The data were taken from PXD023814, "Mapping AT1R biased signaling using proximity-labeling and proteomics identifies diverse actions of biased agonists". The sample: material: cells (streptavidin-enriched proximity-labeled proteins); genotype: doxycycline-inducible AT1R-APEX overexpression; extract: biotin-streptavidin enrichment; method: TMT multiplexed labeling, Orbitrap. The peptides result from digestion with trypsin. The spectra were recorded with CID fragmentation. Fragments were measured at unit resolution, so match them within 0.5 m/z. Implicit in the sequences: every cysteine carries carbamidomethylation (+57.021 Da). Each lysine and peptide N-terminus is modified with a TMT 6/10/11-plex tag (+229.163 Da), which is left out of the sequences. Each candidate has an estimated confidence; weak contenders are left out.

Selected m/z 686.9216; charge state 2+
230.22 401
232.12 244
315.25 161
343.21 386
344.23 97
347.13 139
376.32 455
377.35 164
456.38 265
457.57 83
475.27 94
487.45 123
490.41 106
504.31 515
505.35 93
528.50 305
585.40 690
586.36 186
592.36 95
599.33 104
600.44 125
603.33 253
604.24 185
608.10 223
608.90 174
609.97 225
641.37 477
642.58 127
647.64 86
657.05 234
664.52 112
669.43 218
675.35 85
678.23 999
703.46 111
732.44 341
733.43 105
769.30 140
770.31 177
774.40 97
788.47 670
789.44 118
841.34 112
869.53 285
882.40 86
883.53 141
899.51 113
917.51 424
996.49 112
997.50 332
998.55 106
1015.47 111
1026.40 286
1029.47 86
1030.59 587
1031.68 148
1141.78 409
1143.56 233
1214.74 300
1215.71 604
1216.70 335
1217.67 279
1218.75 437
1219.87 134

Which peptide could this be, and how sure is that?
ILEFHQK
Assignment confidence: almost certain

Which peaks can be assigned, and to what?
m/z 315.25: a1
m/z 343.21: b1
m/z 376.32: y1
m/z 377.35: y1 M+1
m/z 456.38: b2
m/z 457.57: b2 M+1
m/z 504.31: y2
m/z 505.35: y2 M+1
m/z 585.40: b3
m/z 586.36: b3 M+1
m/z 641.37: y3
m/z 678.23: p-H2O 2+
m/z 732.44: b4
m/z 733.43: b4 M+1
m/z 788.47: y4
m/z 789.44: y4 M+1
m/z 869.53: b5
m/z 899.51: y5-H2O
m/z 917.51: y5
m/z 997.50: b6
m/z 998.55: b6 M+1
m/z 1030.59: y6
m/z 1031.68: y6 M+1

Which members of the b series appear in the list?
b1, b2, b3, b4, b5 and b6.